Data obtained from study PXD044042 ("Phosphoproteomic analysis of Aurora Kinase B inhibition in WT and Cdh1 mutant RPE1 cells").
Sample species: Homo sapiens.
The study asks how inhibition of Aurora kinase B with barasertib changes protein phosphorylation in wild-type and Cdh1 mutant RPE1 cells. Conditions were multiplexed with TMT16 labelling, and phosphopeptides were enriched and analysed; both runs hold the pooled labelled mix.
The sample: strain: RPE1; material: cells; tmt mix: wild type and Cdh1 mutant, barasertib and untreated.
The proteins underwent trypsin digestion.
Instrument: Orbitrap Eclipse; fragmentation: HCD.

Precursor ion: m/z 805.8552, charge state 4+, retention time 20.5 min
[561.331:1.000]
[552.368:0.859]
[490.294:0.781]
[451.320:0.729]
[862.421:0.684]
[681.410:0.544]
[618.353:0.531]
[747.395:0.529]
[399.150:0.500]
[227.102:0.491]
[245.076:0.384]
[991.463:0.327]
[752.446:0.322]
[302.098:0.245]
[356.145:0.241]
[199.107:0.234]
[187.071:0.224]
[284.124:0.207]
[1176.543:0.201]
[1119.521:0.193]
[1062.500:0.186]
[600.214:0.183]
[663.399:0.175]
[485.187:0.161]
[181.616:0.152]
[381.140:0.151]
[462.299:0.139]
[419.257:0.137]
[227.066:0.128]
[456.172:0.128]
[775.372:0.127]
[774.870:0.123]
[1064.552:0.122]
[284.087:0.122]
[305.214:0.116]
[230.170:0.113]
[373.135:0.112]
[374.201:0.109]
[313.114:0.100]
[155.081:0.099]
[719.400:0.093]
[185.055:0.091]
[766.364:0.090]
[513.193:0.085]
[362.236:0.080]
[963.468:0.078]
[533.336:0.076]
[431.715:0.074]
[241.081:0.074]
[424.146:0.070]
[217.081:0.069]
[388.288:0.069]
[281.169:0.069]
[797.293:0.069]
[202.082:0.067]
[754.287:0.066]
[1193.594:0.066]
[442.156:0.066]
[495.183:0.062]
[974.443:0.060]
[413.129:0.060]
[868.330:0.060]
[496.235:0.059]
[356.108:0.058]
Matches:
* (+304.21)-GGAAGEDEAGGPEGDPEEEDS(+79.97)QAETK(+304.21) [0.99]
PTMs: a TMTpro tag on the N-terminus, phosphorylation on S21 and a TMTpro tag on K26
Calculated monoisotopic mass: 3219.3862 Da
Mass error: +1.7 ppm
Bond coverage: 15 of 25
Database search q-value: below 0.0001
Species: Homo sapiens
Measured neutral mass: 3219.392 Da
Matched peaks: 451.320 [y1 +K(+304.21)], 552.368 [y2 +T], 681.410 [y3 +E], 752.446 [y4 +A], 362.236 [b1 +(+304.21)-G], 419.257 [b2 +G], 490.294 [b3 +A], 561.331 [b4 +A], 618.353 [b5 +G], 747.395 [b6 +E], 862.421 [b7 +D], 991.463 [b8 +E], 1062.500 [b9 +A], 1119.521 [b10 +G], 1176.543 [b11 +G], 663.399 [y3-18], 1064.552 [y7-98], 1193.594 [y8-98], 774.870 [y11-98^2], 462.299 [a3], 533.336 [a4], 719.400 [a6], 963.468 [a8], 155.081 [int. GP], 187.071 [int. GE], 199.107 [int. PE-28], 217.081 [int. ED-28], 227.066 [int. ED-18], 227.102 [int. PE], 245.076 [int. ED], 284.087 [int. GED-18], 284.124 [int. GPE], 302.098 [int. GED], 356.145 [int. PEE], 373.135 [int. AGED], 399.150 [int. PEGD], 485.187 [int. PEEE], 600.214 [int. PEEED], 305.214 [intact tag], 775.372 [y11-98^2 M+1]